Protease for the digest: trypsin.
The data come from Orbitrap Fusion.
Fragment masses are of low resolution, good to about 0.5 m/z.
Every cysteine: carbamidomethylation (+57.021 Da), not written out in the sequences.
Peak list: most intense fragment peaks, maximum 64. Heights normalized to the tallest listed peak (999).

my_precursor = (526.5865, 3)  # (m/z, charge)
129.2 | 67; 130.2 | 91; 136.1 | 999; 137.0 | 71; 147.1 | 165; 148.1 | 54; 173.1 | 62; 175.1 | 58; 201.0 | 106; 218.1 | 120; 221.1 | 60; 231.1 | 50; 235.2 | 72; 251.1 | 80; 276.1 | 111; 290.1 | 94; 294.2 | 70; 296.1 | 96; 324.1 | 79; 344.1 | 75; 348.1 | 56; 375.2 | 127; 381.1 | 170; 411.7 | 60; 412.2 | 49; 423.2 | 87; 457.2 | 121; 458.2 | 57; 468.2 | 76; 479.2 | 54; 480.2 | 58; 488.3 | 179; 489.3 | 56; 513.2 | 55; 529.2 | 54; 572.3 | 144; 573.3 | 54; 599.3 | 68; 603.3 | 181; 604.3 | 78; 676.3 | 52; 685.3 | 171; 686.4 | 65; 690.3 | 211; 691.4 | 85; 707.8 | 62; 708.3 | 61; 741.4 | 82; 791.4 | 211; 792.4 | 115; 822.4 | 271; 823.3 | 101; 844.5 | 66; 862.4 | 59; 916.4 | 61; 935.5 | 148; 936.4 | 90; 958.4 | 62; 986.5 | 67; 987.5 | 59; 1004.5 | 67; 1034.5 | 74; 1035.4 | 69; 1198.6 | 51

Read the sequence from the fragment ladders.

The precursor is at m/z 526.5865, its charge is 3+, and its neutral mass is 1576.738 Da.

y series, C-terminal residue first, counted from water plus a proton (19.018):
y1 147.1: +128.1 = K/Q
y2 294.2: +147.1 = F
y3 457.2: +163.0 = Y
y4 572.3: +115.1 = D
y5 685.3: +113.0 = L/I
y6 822.4: +137.1 = H
y7 935.5: +113.1 = L/I
y8 1034.5: +99.0 = V
The gap from the last y ion to the whole peptide (MH+) is 543.2, which corresponds to an unassigned stretch

b series (read from the N-terminus; start 1.007, a proton):
b2 221.1: +220.1 = possibly G + Y
b3 381.1: +160.0 = C(+57.02)

Across the two ladders, b 381.1 to the complement of y 1034.5: 163.2 = Y

Together the steps give <gap 220.1>CYVLHLDYF(K/Q), with each open stretch written as its mass. L stands for leucine or isoleucine, which have the same mass.

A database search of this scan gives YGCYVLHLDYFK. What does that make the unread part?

YG weighs 220.085, for the gap of 220.1.
Its calculated mass is 1576.738 Da, and the precursor gives 1576.738.

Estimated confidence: very strong
Annotation:
136.1  Y immonium
147.1  y(1)
221.1  b(2)
276.1  y(2)-H2O
294.2  y(2)
381.1  b(3)
411.7  y(6)^2+
457.2  y(3)
468.2  y(7)^2+
572.3  y(4)
573.3  y(4) M+1
599.3  y(9)^2+
685.3  y(5)
686.4  y(5) M+1
822.4  y(6)
823.3  y(6) M+1
935.5  y(7)
936.4  y(7) M+1
1034.5  y(8)